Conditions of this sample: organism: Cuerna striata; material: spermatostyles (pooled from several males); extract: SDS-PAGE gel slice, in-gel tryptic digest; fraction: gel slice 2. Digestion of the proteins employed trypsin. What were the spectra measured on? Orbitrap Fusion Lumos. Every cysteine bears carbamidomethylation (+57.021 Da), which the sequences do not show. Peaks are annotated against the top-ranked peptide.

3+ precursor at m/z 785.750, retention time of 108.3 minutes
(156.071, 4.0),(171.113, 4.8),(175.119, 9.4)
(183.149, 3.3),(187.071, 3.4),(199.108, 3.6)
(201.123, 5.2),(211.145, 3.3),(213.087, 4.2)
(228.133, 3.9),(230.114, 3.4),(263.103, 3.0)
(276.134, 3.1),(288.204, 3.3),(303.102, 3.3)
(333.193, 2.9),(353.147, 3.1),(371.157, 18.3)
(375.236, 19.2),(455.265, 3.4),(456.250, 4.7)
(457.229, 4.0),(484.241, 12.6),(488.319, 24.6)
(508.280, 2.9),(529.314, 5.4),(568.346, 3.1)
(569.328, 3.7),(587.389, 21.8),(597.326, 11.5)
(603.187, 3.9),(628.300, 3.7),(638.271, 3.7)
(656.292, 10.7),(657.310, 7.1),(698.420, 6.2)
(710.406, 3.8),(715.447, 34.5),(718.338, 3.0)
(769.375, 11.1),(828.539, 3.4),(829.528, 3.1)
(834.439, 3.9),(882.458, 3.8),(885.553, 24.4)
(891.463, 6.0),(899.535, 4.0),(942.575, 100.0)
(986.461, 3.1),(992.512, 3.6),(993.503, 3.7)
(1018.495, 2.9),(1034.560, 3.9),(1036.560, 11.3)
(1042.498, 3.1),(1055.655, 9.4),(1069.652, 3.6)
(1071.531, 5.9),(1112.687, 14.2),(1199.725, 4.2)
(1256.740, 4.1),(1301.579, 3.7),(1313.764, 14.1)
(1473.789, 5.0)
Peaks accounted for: y1 = 175.119, y2 = 288.204, y3 = 375.236, y4 = 488.319, y5 = 587.389, y6 = 715.447, y7 = 828.539, y8 = 885.553, y9 = 942.575, y10 = 1055.655, y11 = 1112.687, y12 = 1199.725, y13 = 1256.740, y14 = 1313.764, y15 = 1473.789, b4 = 371.157, b7 = 656.292, b8 = 769.375, b9 = 882.458, b10 = 1042.498, y6-NH3 = 698.420, y21-H2O^2+ = 1034.560, b4-H2O = 353.147, int. GL = 171.113, int. PT = 199.108, int. IS = 201.123, int. DP = 213.087, int. QV = 228.133, int. PTGDI = 484.241, int. PTGDII = 597.326
Top candidate: GDPTGDIILCGGSGLGGLQVISIR
Confidence: 99%
Alternatives: none found
Modified residues: only the fixed ones
Chemical formula: C100H171N29O34S
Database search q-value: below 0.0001